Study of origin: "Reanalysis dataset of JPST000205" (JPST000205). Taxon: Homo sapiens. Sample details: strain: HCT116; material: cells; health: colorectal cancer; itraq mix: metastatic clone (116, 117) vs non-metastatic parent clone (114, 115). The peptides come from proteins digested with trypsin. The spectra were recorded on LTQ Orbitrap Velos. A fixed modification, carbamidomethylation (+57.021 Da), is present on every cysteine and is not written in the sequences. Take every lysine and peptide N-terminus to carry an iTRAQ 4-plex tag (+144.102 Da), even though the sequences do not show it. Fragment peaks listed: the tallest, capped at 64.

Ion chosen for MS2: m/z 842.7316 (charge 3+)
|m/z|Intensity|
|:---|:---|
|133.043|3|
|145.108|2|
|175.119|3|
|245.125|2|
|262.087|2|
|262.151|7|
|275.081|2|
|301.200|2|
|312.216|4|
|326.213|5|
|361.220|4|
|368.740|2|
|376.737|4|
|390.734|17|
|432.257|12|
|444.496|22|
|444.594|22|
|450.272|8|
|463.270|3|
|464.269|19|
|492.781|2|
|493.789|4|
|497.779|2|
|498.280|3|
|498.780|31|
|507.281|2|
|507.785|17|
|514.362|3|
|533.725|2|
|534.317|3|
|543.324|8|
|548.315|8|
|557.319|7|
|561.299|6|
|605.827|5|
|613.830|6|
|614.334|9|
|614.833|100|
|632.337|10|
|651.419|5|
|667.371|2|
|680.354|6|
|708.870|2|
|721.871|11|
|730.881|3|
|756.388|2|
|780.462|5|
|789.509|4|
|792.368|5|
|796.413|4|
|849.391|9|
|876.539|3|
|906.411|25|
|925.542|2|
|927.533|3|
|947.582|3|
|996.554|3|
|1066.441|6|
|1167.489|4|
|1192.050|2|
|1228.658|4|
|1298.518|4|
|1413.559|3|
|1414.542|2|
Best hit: PKHEFSVDMTCGGCAEAVSR (confident)
Mods: only the fixed ones
Formula: C99[13C]6H168N30[15N]2O34S3
Precursor mass error: +1.0 ppm
Explained intensity: 73%
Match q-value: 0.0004
Source protein: Copper transport protein ATOX1 (ATOX1, O00244)
Residues: 2-21
Protein's organism: Homo sapiens
Measured neutral mass: 2525.173 Da
Order not shown by the fragments: P1-K2
Peak annotations: 175.119 y1, 262.151 y2, 361.220 y3, 432.257 y4, 561.299 y5, 632.337 y6, 792.368 y7, 849.391 y8, 906.411 y9, 1066.441 y10, 533.725 y10++, 1167.489 y11, 1413.559 y13, 514.362 b2, 651.419 b3, 326.213 b3++, 780.462 b4, 390.734 b4++, 927.533 b5, 464.269 b5++, 507.785 b6++, 557.319 b7++, 1228.658 b8, 614.833 b8++, 680.354 b9++, 730.881 b10++, 245.125 y2-NH3, 996.554 b6-H2O, 498.780 b6-H2O++, 548.315 b7-H2O++, 605.827 b8-H2O++, 721.871 b10-H2O++, 262.087 TC internal, 275.081 CGG internal, 133.043 imm. C(cam), 145.108 whole tag, 1414.542 y13 isotope